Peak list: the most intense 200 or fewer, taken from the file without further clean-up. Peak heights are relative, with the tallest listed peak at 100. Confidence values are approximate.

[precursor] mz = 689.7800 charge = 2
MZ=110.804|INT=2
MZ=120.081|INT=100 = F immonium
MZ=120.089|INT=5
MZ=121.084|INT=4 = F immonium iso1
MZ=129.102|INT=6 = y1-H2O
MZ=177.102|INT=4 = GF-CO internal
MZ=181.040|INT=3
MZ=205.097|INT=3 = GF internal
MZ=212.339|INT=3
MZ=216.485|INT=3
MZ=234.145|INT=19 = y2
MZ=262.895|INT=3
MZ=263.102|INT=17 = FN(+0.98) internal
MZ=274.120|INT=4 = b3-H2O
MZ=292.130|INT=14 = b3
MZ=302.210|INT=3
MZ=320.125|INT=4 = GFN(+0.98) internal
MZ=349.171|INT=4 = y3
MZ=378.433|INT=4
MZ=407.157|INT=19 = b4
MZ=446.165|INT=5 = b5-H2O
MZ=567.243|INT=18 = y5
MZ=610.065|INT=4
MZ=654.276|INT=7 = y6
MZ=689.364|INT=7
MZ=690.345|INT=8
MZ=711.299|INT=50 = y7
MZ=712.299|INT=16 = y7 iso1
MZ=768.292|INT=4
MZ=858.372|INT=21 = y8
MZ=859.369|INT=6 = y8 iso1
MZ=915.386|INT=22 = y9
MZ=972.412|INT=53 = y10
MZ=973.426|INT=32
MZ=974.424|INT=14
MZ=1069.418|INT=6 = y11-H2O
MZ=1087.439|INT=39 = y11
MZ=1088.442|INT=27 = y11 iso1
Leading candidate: SGFN(+0.98)GGFGSSMDSK (99%)
Precursor mass error: -3.8 ppm
Cleavages seen: 9 of 13
Species: Homo sapiens
Order not shown by the fragments: S1-F3, S10-M11, S13-K14

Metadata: The sample analysed here came from Homo sapiens. Fragmented using HCD.